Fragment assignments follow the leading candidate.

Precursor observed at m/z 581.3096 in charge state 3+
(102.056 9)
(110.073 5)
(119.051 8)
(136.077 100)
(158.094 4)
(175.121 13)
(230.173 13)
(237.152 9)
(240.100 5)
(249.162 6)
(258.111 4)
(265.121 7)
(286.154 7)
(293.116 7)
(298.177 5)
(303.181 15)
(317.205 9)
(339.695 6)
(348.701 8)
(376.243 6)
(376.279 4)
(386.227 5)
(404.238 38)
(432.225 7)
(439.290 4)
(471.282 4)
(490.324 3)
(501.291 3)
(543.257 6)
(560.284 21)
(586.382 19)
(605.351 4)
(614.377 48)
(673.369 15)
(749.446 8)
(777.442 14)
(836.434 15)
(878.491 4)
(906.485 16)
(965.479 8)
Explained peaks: 102.056 = immonium E; 136.077 = immonium Y; 158.094 = y1-NH3; 175.121 = y1; 230.173 = whole tag; 240.100 = internal QE-H2O; 258.111 = internal QE; 265.121 = internal YE-CO; 286.154 = y2-NH3; 293.116 = internal YE; 298.177 = internal SPL; 303.181 = y2; 317.205 = b1; 376.243 = a2; 386.227 = b2-H2O; 404.238 = b2; 432.225 = y3; 501.291 = b3; 543.257 = y4-NH3; 560.284 = y4; 586.382 = a4; 614.377 = b4; 673.369 = y5; 749.446 = a5; 777.442 = b5; 836.434 = y6; 878.491 = a6; 906.485 = b6; 965.479 = y7
Best hit: [+229.1629]-SSPLYEYIQEQR
Estimated probability: 0.99
Also possible: nothing close
Modified residues: a TMT 6/10/11-plex tag on the N-terminus | Calculated monoisotopic mass: 1740.8886 Da | Precursor mass error: +10.6 ppm | Backbone bonds with an ion: 11 of 11 | Precursor neutral mass: 1740.907 Da

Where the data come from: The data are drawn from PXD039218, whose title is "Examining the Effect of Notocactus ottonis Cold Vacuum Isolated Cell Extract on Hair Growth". Recorded for this sample: organism: Mus musculus; material: skin; treatment: vehicle (propylene glycol, ethanol, water); time: 1 week; fraction: 4. The enzyme used for digestion was trypsin. The mass spectrometer used was Q Exactive, with HCD as the fragmentation method.